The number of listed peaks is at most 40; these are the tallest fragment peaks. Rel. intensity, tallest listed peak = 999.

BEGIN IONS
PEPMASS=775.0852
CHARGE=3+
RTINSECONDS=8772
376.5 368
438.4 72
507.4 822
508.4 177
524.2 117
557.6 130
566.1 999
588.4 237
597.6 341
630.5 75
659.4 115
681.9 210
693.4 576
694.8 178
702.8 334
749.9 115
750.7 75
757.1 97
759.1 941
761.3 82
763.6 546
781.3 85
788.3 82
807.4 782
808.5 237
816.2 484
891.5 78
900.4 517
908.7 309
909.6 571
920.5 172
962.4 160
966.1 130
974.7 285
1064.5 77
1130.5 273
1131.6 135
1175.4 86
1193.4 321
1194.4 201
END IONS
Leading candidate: EATEK(tmt)EFEPLLNWMK(tmt) - firm, 99%
Mods: a TMT 6/10/11-plex tag on K5 and a TMT 6/10/11-plex tag on K15
Elemental formula: C101[13C]8H169N21[15N]2O30S
Share of listed intensity explained: 73%
Backbone bonds with an ion: 8 of 14
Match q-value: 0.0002
Residues whose order the peaks leave open: E1-K5, E6-F7, P9-L10
Annotated peaks: y1 at 376.5, y2 at 507.4, y3 at 693.4, y4 at 807.4, y5 at 920.5, y7 at 1130.5, y7(2+) at 566.1, y8(2+) at 630.5, b5 at 788.3, b7 at 1064.5, b8 at 1193.4, b8(2+) at 597.6, b10(2+) at 702.8, b11(2+) at 759.1, b12(2+) at 816.2, b13(2+) at 908.7, b14(2+) at 974.7, b8-18(2+) at 588.4, b11-18(2+) at 749.9, b7-17(2+) or b7-18(2+) at 524.2, y2+i at 508.4, y4+i at 808.5, y7+i at 1131.6, b8+i at 1194.4

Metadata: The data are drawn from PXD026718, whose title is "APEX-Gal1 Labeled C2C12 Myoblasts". Material from Mus musculus was analysed. The sample: strain: C2C12; material: myoblast cells; treatment: APEX-galectin-1 proximity labeling; extract: streptavidin enrichment of biotinylated proteins. Digested with trypsin. Instrument = Orbitrap Fusion; fragmentation = CID. Fragments were measured at unit resolution, so match them within 0.5 m/z.